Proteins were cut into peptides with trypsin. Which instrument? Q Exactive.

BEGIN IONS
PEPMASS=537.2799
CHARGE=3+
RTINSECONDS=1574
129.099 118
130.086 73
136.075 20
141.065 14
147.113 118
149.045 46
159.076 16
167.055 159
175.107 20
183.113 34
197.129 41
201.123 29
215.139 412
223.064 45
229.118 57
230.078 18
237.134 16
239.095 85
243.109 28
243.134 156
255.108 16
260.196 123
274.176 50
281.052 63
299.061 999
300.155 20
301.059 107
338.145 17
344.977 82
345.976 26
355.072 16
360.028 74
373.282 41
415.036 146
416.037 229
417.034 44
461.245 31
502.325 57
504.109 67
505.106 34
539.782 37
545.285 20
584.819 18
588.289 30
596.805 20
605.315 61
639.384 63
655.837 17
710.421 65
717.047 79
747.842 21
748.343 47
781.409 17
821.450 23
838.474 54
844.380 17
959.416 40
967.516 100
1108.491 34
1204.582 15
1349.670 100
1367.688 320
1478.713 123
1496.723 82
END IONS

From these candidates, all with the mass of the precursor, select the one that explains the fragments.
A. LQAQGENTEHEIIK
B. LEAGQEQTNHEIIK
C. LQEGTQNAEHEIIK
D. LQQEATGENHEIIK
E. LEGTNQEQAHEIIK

Candidate E. Matched b and y ions stand at 7 for A, 9 for B, 7 for C, 7 for D and 15 for E.

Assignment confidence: very strong
Identified fragments:
215.139  a2
1367.688  y12
243.134  b2
1478.713  y13-H2O
260.196  y2
147.113  y1
1349.670  y12-H2O
967.516  y8
1496.723  y13
130.086  y1-NH3
710.421  y6
639.384  y5
605.315  y10^2+
502.325  y4
838.474  y7
373.282  y3
539.782  y9-NH3^2+
1108.491  b10
243.109  internal-NQ
821.450  y7-NH3
596.805  y10-NH3^2+
300.155  b3
338.145  internal-AHE
655.837  y11^2+
159.076  internal-GT
141.065  internal-GT-H2O